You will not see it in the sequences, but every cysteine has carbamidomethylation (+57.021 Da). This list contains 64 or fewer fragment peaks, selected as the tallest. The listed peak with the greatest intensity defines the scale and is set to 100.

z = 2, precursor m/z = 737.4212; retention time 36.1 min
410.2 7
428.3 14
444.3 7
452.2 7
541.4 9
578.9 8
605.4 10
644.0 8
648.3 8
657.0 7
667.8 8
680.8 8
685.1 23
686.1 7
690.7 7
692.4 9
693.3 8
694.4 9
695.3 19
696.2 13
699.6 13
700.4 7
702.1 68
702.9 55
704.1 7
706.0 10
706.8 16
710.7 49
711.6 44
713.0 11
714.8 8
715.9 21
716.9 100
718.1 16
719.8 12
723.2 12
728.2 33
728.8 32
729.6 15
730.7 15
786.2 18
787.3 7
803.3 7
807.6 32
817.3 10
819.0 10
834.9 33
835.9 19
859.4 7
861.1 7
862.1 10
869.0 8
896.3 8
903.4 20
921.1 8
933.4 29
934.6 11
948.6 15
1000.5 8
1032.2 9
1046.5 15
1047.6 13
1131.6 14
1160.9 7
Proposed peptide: SGGLLLFDINTPVK
Conf.: 90%
Chemical formula: C68H112N16O20 | Precursor mass error: +2.7 ppm | Share of listed intensity explained: 14% | Bond coverage: 5 of 13 | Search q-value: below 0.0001
Ions assigned: precursor-H2O++ = 728.2, y8+ = 933.4, y9+ = 1046.5, b5+ = 428.3, b11+ = 1131.6, y8+ 13C = 934.6, b6+ = 541.4, y4+ = 444.3, b5-H2O+ = 410.2, b8+ = 803.3

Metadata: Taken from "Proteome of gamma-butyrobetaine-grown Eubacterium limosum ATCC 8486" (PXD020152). The origin of the sample is Eubacterium limosum. Recorded for this sample: strain: ATCC 8486; genome: CP019962.1; material: cells; treatment: gamma-butyrobetaine as growth substrate; dose: 50 mM; medium: defined anaerobic low salt medium. The protein sample was treated with trypsin for digestion. The instrument in this experiment was Orbitrap Fusion. Fragment masses are of low resolution, good to about 0.5 m/z.